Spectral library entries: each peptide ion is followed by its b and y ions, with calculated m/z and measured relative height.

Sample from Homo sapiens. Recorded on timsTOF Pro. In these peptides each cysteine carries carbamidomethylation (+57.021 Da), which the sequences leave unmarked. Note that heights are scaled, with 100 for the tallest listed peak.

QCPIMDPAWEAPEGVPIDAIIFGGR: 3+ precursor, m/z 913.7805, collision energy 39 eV
436.23	95	y4
549.31	74	y5
662.40	74	y6
720.90	66	y14^2
745.30	73	b6
756.41	79	y15^2
848.46	48	y8
913.39	69	b8
1058.60	100	y10
1099.47	75	b9
1157.67	47	y11
1226.12	55	y23^2
1228.51	55	b10
1299.55	71	b11
1440.78	38	y14
1681.73	37	b15

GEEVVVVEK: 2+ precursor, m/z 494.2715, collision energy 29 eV
276.16	31	y2
316.11	64	b3
375.22	44	y3
415.18	100	b4
474.29	53	y4
514.25	9	b5
573.36	43	y5
672.43	68	y6
801.47	66	y7

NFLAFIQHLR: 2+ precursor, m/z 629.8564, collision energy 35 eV
262.12	11	b2
288.20	2	y2
375.20	4	b3
425.26	10	y3
446.24	11	b4
553.32	31	y4
593.31	1	b5
666.40	44	y5
706.39	2	b6
813.47	48	y6
834.45	1	b7
884.51	100	y7
971.51	3	b8
997.59	52	y8
1084.59	2	b9
1144.66	2	y9

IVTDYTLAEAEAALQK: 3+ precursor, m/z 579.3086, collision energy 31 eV
275.17	48	y2
388.26	36	y3
530.33	34	y5
659.37	26	y6
693.35	22	b6
730.41	100	y7
806.43	21	b7
859.45	38	y8
877.47	41	b8
930.49	30	y9
1043.57	36	y10

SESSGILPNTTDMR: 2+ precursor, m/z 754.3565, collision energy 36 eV
561.25	74	b6
674.34	50	b7
737.32	50	y6
834.38	100	y7
947.46	86	y8
1060.55	78	y9
1117.57	97	y10

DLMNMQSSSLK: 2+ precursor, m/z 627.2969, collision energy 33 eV
474.20	83	b4
521.29	70	y5
649.35	46	y6
780.39	63	y7
894.43	58	y8
1025.48	100	y9

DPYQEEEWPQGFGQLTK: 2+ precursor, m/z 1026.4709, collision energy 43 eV
504.21	21	b4
546.32	100	y5
633.25	33	b5
693.39	17	y6
750.41	85	y7
878.47	38	y8
891.34	55	b7
975.53	56	y9
1077.42	48	b8
1161.61	92	y10
1290.65	8	y11
1506.62	20	b12
1548.73	39	y13